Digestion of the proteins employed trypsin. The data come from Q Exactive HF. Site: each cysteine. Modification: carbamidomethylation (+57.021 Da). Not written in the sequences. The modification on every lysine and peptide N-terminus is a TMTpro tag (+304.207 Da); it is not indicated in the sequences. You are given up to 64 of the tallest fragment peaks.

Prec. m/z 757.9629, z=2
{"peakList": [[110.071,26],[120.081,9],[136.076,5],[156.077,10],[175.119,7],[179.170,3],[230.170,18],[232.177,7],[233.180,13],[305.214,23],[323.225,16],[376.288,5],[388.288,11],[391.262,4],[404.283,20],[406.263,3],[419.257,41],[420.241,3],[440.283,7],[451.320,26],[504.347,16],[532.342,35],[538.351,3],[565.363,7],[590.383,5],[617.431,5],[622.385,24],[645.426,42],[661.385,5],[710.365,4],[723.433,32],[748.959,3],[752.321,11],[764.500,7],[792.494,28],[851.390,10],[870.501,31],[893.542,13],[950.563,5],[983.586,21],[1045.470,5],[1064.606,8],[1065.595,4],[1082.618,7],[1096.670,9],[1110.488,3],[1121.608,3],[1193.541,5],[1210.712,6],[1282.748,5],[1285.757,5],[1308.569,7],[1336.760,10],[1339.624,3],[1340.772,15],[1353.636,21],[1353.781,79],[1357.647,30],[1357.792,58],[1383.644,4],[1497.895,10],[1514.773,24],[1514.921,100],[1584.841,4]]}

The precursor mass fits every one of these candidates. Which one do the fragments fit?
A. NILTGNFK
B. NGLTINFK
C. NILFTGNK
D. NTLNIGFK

C, that is, NILFTGNK.

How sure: confident, 99%
Marked peaks: 451.320 y1, 565.363 y2, 622.385 y3, 723.433 y4, 870.501 y5, 983.586 y6, 1096.670 y7, 419.257 b1, 532.342 b2, 645.426 b3, 792.494 b4, 893.542 b5, 950.563 b6, 1064.606 b7, 391.262 a1, 504.347 a2, 617.431 a3, 764.500 a4, 748.959 prec-H2O++, 1514.921 prec, 120.081 imm. F, 305.214 whole tag